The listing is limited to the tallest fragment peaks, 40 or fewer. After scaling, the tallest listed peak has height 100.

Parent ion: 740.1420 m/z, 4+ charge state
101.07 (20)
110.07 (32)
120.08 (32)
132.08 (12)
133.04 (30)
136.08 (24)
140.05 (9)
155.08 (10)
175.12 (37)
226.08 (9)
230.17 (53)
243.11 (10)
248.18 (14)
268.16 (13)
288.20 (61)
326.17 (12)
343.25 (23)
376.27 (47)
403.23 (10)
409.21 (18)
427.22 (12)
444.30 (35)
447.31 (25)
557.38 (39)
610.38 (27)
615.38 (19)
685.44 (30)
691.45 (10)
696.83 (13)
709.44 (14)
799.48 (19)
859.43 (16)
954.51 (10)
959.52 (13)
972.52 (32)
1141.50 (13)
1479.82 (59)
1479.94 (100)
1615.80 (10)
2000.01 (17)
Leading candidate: (tmt)-ITIQNC(cam)PGLVQLLHDHEELDDLR [90%]
Mods: a TMT 6/10/11-plex tag on the N-terminus and carbamidomethylation on C6
Explained intensity: 43%
Bonds covered: 10 of 22
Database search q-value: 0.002
Precursor neutral mass: 2956.539 Da
Assignments:
101.07 (20) (imm. Q)
110.07 (32) (imm. H)
120.08 (32) (?)
132.08 (12) (?)
133.04 (30) (imm. C(cam))
136.08 (24) (?)
140.05 (9) (?)
155.08 (10) (?)
175.12 (37) (y1)
226.08 (9) (?)
230.17 (53) (tag ion)
243.11 (10) (?)
248.18 (14) (?)
268.16 (13) (int. PGL)
288.20 (61) (y2)
326.17 (12) (?)
343.25 (23) (b1)
376.27 (47) (?)
403.23 (10) (y3)
409.21 (18) (?)
427.22 (12) (?)
444.30 (35) (b2)
447.31 (25) (?)
557.38 (39) (b3)
610.38 (27) (?)
615.38 (19) (?)
685.44 (30) (b4)
691.45 (10) (?)
696.83 (13) (?)
709.44 (14) (?)
799.48 (19) (b5)
859.43 (16) (?)
954.51 (10) (?)
959.52 (13) (b6)
972.52 (32) (?)
1141.50 (13) (y9)
1479.82 (59) (?)
1479.94 (100) (?)
1615.80 (10) (?)
2000.01 (17) (?)

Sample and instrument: The sample material stems from Nematostella vectensis. Sample details: material: decellularized mesoglea (extracellular matrix). Digestion: trypsin. The instrument in this experiment was Q Exactive.